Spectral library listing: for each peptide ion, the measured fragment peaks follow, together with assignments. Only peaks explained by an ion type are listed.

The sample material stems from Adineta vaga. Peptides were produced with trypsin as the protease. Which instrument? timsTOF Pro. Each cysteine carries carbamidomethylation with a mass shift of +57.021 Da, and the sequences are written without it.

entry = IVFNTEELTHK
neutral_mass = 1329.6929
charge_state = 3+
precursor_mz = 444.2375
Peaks
219.152 (13.45) (int VF-CO), 247.144 (28.12) (int VF), 262.120 (18.40) (int FN), 284.172 (19.45) (y2), 385.223 (41.33) (y3), 473.222 (14.18) (int TEEL)
477.736 (17.75) (y8-NH3++), 480.299 (10.78) (y4-H2O), 481.244 (17.59) (int ELTH), 486.251 (10.13) (y8++), 498.313 (35.25) (y4), 559.776 (28.27) (y9++)
609.337 (21.07) (y5-H2O), 627.349 (100.00) (y5), 756.388 (62.16) (y6), 839.433 (11.67) (y7-H2O), 857.437 (86.72) (y7), 954.452 (19.37) (y8-NH3)
971.478 (53.08) (y8)
Probability: 0.99